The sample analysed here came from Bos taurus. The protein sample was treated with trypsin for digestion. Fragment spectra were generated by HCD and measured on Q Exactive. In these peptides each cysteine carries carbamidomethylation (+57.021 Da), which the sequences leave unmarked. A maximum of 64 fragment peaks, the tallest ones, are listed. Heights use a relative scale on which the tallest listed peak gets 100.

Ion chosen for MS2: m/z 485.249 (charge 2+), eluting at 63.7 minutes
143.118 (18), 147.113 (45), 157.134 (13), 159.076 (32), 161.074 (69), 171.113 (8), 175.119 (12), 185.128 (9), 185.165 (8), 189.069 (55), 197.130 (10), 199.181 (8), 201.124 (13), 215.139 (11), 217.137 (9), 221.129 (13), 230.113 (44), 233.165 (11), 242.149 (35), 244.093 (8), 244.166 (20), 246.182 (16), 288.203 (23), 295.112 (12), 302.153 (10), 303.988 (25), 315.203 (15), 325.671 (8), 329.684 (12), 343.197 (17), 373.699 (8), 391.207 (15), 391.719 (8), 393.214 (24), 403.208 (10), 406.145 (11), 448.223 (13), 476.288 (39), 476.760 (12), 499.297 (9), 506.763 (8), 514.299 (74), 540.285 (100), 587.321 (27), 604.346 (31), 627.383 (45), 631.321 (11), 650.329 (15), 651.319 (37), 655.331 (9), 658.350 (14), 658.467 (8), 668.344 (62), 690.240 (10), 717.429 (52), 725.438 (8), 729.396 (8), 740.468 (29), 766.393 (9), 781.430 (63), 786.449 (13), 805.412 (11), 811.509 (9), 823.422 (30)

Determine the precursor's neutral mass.
By the relation M = (m/z − 1.00728) × 2, M is 968.483 Da.

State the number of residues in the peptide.
8 residues long.

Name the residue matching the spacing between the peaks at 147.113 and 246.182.
The spacing of 99.069 matches valine (V), whose residue mass is 99.068.

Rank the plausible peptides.
GMLQFM[Oxidation]VK
Assignment confidence: firm

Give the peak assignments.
[(147.11, "y1"), (246.18, "y2"), (393.21, "y3"), (540.29, "y4"), (668.34, "y5"), (781.43, "y6"), (189.07, "b2"), (302.15, "b3"), (476.29, "y4-CH4SO"), (604.35, "y5-CH4SO"), (651.32, "y5-NH3"), (717.43, "y6-CH4SO"), (448.22, "y7-NH3(2+)"), (161.07, "a2")]
Looks chimeric with: TGAIIPELR, charge 2, m/z 485.29; its peaks: b2 159.08, y1 175.12, b3 230.11, y2 288.20, b4 343.20, y4 514.30, y5 627.38, y6 740.47, y7 811.51